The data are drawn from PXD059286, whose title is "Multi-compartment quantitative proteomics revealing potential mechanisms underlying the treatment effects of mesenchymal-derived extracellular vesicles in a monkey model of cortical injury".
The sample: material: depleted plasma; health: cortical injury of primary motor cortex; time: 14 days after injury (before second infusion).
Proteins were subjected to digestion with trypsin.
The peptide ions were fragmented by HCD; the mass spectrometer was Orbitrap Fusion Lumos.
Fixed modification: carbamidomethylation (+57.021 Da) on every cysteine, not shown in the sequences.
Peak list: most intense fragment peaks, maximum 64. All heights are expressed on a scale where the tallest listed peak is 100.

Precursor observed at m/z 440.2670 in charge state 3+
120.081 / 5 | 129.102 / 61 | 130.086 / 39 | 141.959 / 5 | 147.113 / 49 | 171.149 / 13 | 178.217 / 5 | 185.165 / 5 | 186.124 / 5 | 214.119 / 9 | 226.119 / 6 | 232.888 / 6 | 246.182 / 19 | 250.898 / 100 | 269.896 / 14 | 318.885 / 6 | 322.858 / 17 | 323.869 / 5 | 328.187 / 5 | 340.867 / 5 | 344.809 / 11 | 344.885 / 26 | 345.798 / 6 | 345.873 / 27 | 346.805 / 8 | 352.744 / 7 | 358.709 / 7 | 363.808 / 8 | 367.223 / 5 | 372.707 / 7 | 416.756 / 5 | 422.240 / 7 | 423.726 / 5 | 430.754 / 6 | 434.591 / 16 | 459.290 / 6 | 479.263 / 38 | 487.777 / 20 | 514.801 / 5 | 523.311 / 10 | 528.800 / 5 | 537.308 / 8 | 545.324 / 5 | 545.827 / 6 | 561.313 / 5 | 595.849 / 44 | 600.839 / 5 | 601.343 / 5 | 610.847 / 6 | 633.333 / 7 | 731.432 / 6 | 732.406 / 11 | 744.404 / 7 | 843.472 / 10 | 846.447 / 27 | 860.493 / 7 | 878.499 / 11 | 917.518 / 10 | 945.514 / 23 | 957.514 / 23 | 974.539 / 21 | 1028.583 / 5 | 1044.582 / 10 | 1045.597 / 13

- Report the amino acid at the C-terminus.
  K, that is, lysine.

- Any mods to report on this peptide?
  No modifications to list.

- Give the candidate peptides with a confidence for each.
  KTDRFLVNVVK - 99%

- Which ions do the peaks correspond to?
  y_1	147.11
y_2	246.18
y_4	459.29
y_9++	545.32
y_10++	595.85
b_7	860.49
b_7++	430.75
b_8	974.54
b_8++	487.78
b_9++	537.31
y_1-H2O	129.10
y_1-NH3	130.09
b_6-NH3	744.40
b_6-NH3++	372.71
b_7-NH3	843.47
b_7-NH3++	422.24
b_8-NH3	957.51
b_8-NH3++	479.26
b_9-NH3++	528.80
precursor-NH3+++	434.59
immonium F	120.08
y_9++ isotope	545.83

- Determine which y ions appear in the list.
  y1, y2, y4, y9 and y10.

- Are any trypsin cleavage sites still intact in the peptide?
  2, namely after K1 and R4.

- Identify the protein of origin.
  Afamin (AFM, A0A5F7ZHW4), residues 546 to 556; number of other genes with the same peptide: 1.

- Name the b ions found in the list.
  b7, b8 and b9.